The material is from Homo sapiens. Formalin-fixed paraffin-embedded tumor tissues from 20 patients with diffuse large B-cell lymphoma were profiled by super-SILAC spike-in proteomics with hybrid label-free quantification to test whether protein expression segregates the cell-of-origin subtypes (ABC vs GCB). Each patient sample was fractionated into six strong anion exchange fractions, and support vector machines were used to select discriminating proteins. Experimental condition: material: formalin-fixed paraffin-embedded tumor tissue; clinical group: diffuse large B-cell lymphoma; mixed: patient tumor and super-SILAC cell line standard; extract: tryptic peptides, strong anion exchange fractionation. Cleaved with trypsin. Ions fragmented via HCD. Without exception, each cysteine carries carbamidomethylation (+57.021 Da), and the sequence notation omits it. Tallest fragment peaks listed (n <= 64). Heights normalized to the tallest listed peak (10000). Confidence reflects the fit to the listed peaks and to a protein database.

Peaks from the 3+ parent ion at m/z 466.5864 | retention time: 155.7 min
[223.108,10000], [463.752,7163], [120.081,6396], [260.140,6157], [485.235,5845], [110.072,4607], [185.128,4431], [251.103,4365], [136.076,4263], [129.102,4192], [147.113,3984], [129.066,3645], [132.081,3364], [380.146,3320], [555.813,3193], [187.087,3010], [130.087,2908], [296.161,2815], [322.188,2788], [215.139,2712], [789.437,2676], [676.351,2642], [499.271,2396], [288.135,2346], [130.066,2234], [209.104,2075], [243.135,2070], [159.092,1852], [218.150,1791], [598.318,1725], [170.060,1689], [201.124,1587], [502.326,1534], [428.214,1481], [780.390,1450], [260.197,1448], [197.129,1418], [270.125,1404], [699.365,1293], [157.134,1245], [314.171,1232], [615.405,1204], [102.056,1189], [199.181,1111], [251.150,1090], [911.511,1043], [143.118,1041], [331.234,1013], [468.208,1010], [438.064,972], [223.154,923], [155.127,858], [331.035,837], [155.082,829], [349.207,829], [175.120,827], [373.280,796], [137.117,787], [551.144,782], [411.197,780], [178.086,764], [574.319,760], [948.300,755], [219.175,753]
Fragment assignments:
| m/z | ion |
|---|---|
| 102.056 | imm E |
| 110.072 | imm H |
| 129.102 | y1-H2O+ |
| 130.087 | y1-NH3+ |
| 147.113 | y1+ |
| 159.092 | imm W |
| 201.124 | y2-NH3+ |
| 218.150 | y2+ |
| 260.140 | a2+ |
| 270.125 | b2-H2O+ |
| 288.135 | b2+ |
| 296.161 | int ELA-H2O |
| 314.171 | int ELA |
| 322.188 | int LAH |
| 331.234 | y3+ |
| 463.752 | y8++ |
| 499.271 | y9++ |
| 555.813 | y10++ |
| 676.351 | y6+ |
| 789.437 | y7+ |
ID: TWLAHIESELAK [0.98]
Modifications: none | Formula: C64H100N16O19 | Theoretical neutral mass: 1396.7351 Da | Intensity explained: 39% | Source protein: Nesprin-1 (SYNE1, Q8NF91) | Taxon: Homo sapiens